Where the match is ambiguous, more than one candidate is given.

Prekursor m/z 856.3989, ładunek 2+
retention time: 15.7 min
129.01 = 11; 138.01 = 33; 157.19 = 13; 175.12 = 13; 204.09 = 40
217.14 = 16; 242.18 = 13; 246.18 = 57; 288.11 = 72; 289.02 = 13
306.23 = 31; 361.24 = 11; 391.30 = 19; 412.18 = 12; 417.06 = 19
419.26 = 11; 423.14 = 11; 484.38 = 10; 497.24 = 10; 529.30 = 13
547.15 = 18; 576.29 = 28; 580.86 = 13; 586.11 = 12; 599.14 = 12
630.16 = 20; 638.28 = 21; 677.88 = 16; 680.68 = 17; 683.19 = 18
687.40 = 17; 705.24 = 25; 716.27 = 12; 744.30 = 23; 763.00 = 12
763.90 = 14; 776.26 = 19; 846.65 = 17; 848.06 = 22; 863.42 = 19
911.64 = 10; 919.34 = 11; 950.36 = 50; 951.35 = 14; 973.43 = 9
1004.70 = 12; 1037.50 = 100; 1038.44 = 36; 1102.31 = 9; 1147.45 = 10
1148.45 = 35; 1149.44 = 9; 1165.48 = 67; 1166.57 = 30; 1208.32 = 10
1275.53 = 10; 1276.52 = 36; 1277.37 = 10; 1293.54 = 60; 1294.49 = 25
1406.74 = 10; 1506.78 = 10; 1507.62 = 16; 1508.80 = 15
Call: FSALQQSSSAESQDAR (confidence 99%)
PTMs: none
Calculated mass: 1710.7809 Da
Precursor mass error: +1.4 ppm
Explained intensity: 66%
Backbone bonds with an ion: 12 of 15
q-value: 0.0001
Precursor neutral mass: 1710.783 Da
Residues the ladder does not order: F1-A3, S12-Q13
Interpreted peaks: y1 at 175.12, y2 at 246.18, y3 at 361.24, y5 at 576.29, y6 at 705.24, y7 at 776.26, y8 at 863.42, y9 at 950.36, y10 at 1037.50, y11 at 1165.48, y12 at 1293.54, y13 at 1406.74, b3 at 306.23, b4 at 419.26, b5 at 547.15, y1-H2O at 157.19, y6-H2O at 687.40, y11-H2O at 1147.45, y11-NH3 at 1148.45, y12-H2O at 1275.53, y12-NH3 at 1276.52, b2-H2O at 217.14, b3-H2O at 288.11, b5-H2O at 529.30, b7-H2O at 744.30, b9-NH3 at 919.34, a4 at 391.30, y9 isotope at 951.35, y10 isotope at 1038.44, y11-NH3 isotope at 1149.44, y11 isotope at 1166.57, y12-NH3 isotope at 1277.37, y12 isotope at 1294.49

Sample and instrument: Sample: Xenopus laevis. Sample conditions: material: egg extract; extract: biotinylated H3.3 N-terminal tail peptide pull-down, streptavidin beads. The proteins had been digested by trypsin. The measurements used Orbitrap Fusion as the mass spectrometer and HCD for fragmentation. Fragment masses are of low resolution, good to about 0.5 m/z.